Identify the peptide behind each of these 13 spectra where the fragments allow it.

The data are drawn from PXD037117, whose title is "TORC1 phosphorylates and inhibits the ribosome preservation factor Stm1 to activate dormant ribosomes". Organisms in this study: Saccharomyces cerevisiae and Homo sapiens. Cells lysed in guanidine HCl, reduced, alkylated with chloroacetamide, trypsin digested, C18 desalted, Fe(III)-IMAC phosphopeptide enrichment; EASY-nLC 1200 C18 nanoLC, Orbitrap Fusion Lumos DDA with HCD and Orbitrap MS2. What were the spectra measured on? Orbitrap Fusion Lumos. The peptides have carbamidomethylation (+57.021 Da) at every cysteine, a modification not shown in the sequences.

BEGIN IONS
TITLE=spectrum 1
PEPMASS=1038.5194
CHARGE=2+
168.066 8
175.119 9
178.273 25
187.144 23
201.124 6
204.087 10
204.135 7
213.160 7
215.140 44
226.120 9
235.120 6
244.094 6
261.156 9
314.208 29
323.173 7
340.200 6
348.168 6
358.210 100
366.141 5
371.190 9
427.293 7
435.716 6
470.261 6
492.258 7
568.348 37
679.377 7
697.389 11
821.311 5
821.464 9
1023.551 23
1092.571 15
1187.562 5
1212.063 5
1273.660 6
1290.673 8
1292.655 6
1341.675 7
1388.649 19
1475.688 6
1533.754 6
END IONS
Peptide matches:
- TLVLSSSPTS[Phospho]PTQEPLPGGK, secure
Peak annotations: 358.21 = y4; 215.14 = b2; 568.35 = y6; 314.21 = b3; 187.14 = a2; 1023.55 = y10; 1388.65 = y13; 1092.57 = y11-H3PO4; 697.39 = y7; 261.16 = y3; 1290.67 = y13-H3PO4; 204.14 = y2; 427.29 = b4; 213.16 = LV internal; 679.38 = y7-H2O; 201.12 = LS internal; 340.20 = y4-H2O; 1475.69 = y14

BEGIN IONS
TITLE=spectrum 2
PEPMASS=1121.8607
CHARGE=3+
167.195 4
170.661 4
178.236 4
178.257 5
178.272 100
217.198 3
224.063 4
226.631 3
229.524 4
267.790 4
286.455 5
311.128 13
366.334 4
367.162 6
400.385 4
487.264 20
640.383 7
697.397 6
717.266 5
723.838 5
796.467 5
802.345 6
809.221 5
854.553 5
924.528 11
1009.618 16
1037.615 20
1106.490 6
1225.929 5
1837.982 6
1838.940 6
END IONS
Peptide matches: unknown

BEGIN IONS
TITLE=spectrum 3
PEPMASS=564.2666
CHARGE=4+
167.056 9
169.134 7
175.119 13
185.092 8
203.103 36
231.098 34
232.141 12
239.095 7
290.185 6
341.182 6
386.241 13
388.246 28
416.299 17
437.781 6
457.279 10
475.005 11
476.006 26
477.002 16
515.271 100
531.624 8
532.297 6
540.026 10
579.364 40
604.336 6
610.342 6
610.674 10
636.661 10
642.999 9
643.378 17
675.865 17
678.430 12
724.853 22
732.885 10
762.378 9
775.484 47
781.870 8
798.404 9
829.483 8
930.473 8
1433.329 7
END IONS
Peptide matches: unknown

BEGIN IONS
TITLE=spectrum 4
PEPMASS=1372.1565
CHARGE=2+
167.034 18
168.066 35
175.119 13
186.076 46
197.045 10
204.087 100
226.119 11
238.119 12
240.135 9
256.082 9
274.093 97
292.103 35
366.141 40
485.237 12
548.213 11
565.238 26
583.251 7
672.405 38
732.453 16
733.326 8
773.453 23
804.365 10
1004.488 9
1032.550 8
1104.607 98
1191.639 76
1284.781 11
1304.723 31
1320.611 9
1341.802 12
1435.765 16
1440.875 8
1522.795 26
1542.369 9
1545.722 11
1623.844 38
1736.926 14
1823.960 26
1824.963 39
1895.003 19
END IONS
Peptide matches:
- GNSSS[Phospho]PAPAASITSMLSPSFTPTSVIR, favoured
- GNSS[Phospho]SPAPAASITSMLSPSFTPTSVIR, outside chance
- GNS[Phospho]SSPAPAASITSMLSPSFTPTSVIR, outside chance
Peak annotations (top candidate): 1104.61 = y10; 1191.64 = y11; 1824.96 = y17 M+1; 672.41 = y6; 1623.84 = y15; 1304.72 = y12; 1823.96 = y17; 1522.80 = y14; 773.45 = y7; 1895.00 = y18; 1435.77 = y13; 1736.93 = y16; 175.12 = y1; 240.14 = APA internal; 583.25 = b7-H3PO4

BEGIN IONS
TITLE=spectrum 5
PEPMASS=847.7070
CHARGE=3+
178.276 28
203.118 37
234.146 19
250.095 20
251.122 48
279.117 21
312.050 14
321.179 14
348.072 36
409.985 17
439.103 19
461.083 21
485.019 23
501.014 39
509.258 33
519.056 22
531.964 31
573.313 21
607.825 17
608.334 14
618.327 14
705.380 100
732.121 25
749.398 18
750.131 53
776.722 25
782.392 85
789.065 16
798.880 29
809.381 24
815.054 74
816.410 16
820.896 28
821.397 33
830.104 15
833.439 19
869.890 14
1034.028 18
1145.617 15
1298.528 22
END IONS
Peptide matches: no confident match

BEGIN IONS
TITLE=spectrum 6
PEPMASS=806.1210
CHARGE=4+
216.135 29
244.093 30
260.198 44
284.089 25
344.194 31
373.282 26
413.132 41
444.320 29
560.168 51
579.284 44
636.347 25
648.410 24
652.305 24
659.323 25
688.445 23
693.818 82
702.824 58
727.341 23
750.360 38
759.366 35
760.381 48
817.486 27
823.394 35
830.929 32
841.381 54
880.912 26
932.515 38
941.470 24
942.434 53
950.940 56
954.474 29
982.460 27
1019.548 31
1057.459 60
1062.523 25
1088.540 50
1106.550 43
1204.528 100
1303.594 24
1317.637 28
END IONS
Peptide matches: not identified

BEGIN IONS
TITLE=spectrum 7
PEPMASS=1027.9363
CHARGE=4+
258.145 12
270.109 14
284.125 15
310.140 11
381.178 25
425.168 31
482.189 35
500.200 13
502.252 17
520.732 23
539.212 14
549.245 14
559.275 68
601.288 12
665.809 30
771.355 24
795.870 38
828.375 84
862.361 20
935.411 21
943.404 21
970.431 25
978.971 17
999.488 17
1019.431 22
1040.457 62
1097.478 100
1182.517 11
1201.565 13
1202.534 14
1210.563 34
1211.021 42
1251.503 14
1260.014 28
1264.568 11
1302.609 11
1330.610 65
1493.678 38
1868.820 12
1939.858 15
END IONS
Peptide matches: no reliable match

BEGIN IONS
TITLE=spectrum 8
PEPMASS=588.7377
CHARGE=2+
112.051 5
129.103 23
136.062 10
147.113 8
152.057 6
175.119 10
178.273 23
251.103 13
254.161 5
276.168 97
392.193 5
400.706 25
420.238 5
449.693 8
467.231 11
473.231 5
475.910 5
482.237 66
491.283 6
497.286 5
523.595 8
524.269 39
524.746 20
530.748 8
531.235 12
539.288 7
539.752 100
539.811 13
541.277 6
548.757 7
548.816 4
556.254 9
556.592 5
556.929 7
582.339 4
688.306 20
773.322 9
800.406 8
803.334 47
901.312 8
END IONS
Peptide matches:
- DYPS[Phospho]SRDTR, uncertain
- DYPSS[Phospho]RDTR, uncertain
Peak annotations (top candidate): 539.75 = parent-H3PO4 2+; 276.17 = y2; 482.24 = y8-H3PO4 2+; 803.33 = b7-H3PO4; 400.71 = y7-H3PO4 2+; 688.31 = b6-H3PO4; 251.10 = a2; 175.12 = y1; 800.41 = y7-H3PO4; 449.69 = y7 2+; 901.31 = b7

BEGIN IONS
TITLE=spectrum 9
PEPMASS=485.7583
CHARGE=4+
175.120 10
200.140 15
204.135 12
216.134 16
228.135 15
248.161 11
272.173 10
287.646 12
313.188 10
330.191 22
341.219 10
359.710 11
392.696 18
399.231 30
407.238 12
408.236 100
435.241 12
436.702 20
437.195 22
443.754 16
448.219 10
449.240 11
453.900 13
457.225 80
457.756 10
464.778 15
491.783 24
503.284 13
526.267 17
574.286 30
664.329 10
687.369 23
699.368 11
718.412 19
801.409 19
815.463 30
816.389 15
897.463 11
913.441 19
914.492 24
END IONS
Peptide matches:
- SKKDDINLLPSKSS[Phospho]VTK, uncertain
- SKKDDINLLPSKS[Phospho]SVTK, uncertain
Peak annotations (top candidate): 408.24 = y8-H3PO4 2+; 457.23 = y8 2+; 574.29 = b5; 815.46 = y8-H3PO4; 914.49 = b8; 687.37 = b6; 913.44 = y8; 801.41 = b7; 718.41 = y7-H3PO4; 392.70 = b7-NH3 2+; 216.13 = b2; 200.14 = IN-CO internal; 464.78 = y9-H3PO4 2+; 228.14 = IN internal; 816.39 = y7; 503.28 = y5-H3PO4; 287.65 = b5 2+; 359.71 = y7-H3PO4 2+; 248.16 = y2; 897.46 = b16 2+; 449.24 = b8-NH3 2+; 448.22 = y8-H2O 2+; 341.22 = INL internal; 313.19 = PSK internal; 457.76 = b8 2+

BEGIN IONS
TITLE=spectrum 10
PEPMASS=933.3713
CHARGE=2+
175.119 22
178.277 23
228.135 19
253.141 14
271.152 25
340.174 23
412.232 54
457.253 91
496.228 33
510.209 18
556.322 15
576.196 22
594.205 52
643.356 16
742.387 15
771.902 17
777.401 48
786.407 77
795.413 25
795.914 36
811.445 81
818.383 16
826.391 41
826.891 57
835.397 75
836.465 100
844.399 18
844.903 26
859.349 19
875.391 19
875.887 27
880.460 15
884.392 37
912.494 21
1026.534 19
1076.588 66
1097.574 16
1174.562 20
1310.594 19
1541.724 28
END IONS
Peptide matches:
- RNS[Phospho]SS[Phospho]PVS[Phospho]PASVPGQR, favoured
- RNSS[Phospho]S[Phospho]PVS[Phospho]PASVPGQR, outside chance
Peak annotations (top candidate): 457.25 = y4; 811.45 = y8; 1076.59 = y11-H3PO4; 594.21 = b5-H3PO4; 884.39 = parent-H3PO4 2+; 271.15 = b2; 340.17 = b3-H3PO4; 175.12 = y1; 1174.56 = y11; 643.36 = y6; 556.32 = y5; 880.46 = y9-H3PO4; 253.14 = b2-H2O

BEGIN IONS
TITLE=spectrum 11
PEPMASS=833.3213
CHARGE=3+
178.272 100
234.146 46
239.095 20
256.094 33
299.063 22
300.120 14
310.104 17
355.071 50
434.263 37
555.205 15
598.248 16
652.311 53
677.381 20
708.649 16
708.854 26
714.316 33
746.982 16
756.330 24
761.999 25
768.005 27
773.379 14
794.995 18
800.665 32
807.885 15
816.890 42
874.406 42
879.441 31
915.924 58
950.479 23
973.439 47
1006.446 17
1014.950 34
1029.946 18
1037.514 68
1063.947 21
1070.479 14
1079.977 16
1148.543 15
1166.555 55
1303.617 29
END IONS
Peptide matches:
- GS[Phospho]ETDT[Phospho]DSEIHESASDKDSLSK, uncertain
- GSET[Phospho]DT[Phospho]DSEIHESASDKDSLSK, outside chance
- GS[Phospho]ETDTDS[Phospho]EIHESASDKDSLSK, outside chance
- GSET[Phospho]DTDS[Phospho]EIHESASDKDSLSK, outside chance
Peak annotations (top candidate): 1037.51 = y10; 915.92 = y17-H3PO4 2+; 1166.56 = y11; 652.31 = y12 2+; 973.44 = y18-H3PO4 2+; 234.15 = y2; 874.41 = y16 2+; 816.89 = y15 2+; 434.26 = y4; 256.09 = b3-H3PO4; 800.67 = parent-H3PO4 3+; 879.44 = y8; 1303.62 = y12; 708.85 = y13 2+; 950.48 = y9; 1063.95 = y19-H2O 2+; 677.38 = y6; 1148.54 = y11-H2O; 807.89 = y15-H2O 2+; 773.38 = y14 2+

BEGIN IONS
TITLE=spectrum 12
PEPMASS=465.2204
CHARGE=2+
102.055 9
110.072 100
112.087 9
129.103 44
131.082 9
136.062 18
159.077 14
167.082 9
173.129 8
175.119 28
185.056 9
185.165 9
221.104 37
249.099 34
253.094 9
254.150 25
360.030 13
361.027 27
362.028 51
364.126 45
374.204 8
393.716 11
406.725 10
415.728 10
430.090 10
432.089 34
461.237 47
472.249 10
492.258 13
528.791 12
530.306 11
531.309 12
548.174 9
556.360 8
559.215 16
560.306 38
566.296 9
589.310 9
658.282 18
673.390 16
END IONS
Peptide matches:
- ASLVSSAS[Phospho]K, favoured
- ASLVSS[Phospho]ASK, outside chance
Peak annotations (top candidate): 461.24 = y5-H3PO4; 129.10 = y1-H2O; 560.31 = y6-H3PO4; 254.15 = b3-H2O; 658.28 = y6; 559.22 = y5; 673.39 = y7-H3PO4; 159.08 = b2; 131.08 = a2; 374.20 = y4-H3PO4

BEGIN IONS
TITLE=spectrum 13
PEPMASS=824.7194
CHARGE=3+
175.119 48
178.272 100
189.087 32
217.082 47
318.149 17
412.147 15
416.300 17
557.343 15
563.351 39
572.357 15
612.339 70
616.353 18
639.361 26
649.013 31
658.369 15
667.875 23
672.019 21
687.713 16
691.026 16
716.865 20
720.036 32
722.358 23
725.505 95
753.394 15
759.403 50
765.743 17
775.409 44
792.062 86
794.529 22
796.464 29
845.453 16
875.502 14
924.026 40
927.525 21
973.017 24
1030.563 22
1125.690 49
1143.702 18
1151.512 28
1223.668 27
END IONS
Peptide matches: no confident match